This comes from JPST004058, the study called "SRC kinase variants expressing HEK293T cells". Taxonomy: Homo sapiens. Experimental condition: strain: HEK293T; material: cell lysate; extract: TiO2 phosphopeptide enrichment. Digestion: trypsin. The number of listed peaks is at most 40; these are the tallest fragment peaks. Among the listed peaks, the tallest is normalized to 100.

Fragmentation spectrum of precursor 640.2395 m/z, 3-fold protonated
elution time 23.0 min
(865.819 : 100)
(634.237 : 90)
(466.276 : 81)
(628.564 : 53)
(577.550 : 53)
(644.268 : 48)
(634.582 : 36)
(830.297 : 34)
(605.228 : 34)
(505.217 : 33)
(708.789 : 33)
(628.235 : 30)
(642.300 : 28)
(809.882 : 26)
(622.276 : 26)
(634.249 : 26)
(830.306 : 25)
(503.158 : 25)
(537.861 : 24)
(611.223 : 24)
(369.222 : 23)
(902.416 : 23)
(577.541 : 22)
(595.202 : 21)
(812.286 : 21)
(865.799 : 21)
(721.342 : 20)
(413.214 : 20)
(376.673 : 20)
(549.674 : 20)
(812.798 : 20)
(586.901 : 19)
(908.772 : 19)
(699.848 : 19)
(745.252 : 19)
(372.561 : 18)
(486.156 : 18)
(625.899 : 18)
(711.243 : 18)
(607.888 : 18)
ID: STAY[Phospho]EDYYY[Phospho]HPPPR (confidence 0.45); else STAY[Phospho]EDYY[Phospho]YHPPPR (confidence 0.35); else STAY[Phospho]EDY[Phospho]YYHPPPR (confidence 0.15)
Positional isomers that this scan does not fully resolve.
Source protein: Heterogeneous nuclear ribonucleoprotein R (HNRNPR, O43390)
Location: 428-441
Neutral mass: 1917.697 Da
Marked peaks under the best match:
369.222 y3+
466.276 y4+
503.158 b4+
505.217 y7++
577.550 y12+++
634.237 precursor-H2O+++
644.268 y9++
708.789 y10++
830.297 y11++
865.819 y12++